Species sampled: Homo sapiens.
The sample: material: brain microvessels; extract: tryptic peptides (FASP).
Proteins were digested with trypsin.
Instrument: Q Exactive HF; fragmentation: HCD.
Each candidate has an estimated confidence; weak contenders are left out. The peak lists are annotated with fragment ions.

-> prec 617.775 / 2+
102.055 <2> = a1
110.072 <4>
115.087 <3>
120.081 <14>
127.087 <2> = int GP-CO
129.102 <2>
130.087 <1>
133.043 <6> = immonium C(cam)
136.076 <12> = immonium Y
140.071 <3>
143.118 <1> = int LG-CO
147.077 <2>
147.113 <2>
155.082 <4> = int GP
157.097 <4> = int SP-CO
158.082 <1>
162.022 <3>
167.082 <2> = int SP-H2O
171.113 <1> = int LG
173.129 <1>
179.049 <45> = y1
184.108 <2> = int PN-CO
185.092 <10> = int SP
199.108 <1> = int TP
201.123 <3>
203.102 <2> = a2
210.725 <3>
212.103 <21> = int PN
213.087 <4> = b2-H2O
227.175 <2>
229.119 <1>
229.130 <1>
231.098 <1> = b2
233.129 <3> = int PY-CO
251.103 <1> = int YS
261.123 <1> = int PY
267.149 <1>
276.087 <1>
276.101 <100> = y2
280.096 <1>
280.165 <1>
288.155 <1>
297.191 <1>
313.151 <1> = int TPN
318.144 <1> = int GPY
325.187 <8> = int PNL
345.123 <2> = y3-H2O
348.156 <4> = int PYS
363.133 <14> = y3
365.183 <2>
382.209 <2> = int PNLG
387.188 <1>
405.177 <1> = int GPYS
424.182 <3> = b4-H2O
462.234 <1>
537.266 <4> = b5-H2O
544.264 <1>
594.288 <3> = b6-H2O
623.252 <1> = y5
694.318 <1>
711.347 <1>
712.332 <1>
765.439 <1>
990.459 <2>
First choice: ETPNLGPYSPC(cam)
Estimated probability: 99%
Not ruled out: none
Mods: carbamidomethylation on C11
Theoretical neutral mass: 1233.5336 Da
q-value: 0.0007
Protein's organism: Homo sapiens
Observed mass: 1233.535 Da
Residues the ladder does not order: E1-T2, P3-G6, P7-Y8